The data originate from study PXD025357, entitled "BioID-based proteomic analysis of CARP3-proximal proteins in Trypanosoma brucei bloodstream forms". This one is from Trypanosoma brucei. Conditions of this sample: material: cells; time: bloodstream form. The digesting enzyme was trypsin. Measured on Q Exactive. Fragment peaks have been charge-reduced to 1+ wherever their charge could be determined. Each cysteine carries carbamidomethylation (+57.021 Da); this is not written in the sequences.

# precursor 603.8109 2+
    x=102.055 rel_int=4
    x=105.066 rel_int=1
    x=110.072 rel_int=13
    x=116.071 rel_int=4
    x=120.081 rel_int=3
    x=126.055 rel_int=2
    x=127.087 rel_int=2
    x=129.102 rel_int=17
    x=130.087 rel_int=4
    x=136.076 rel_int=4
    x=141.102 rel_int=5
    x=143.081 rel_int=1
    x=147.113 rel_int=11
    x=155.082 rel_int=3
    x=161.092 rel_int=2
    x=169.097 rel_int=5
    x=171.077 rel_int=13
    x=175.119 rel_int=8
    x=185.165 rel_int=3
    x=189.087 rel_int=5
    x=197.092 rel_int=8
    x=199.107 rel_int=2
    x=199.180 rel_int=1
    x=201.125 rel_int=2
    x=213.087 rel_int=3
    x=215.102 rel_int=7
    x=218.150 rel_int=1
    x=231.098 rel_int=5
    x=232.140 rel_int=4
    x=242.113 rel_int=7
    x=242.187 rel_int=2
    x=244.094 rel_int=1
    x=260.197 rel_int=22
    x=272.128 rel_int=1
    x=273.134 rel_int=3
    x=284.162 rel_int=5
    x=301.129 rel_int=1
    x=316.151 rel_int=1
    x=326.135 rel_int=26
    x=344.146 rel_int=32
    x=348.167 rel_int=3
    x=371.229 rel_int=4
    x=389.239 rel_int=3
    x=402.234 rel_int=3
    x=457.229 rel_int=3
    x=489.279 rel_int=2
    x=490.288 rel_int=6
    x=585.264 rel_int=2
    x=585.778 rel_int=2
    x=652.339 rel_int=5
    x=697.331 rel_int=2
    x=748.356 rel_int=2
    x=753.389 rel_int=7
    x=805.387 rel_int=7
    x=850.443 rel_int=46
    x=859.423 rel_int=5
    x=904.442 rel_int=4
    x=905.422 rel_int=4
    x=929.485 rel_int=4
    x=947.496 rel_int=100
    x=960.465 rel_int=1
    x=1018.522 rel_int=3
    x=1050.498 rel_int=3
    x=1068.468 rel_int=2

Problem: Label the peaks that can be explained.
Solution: 175.119 -> y1, 489.279 -> y4, 652.339 -> y5, 753.389 -> y6, 850.443 -> y7, 947.496 -> y8, 1018.522 -> y9, 189.087 -> b2, 929.485 -> y8-H2O, 171.077 -> b2-H2O, 242.113 -> b3-H2O, 161.092 -> a2, 141.102 -> internal-AP-CO, 169.097 -> internal-AP, 199.107 -> internal-PT, 201.125 -> internal-TV, 136.076 -> immonium Y

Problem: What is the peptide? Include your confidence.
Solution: STAPPTYTVNR
Confidence: 99%

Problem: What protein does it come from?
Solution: Uncharacterized protein (Tb09.211.3140, Q38DJ1), residues 590 to 600.

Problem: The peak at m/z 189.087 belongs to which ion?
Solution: The ion at m/z 189.087 is b2, corresponding to the first 2 residues (ST), charge 1+.

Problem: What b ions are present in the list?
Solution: b2.

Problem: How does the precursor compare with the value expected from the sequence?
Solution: Compared with the calculated m/z (603.8093), the error amounts to +2.6 ppm.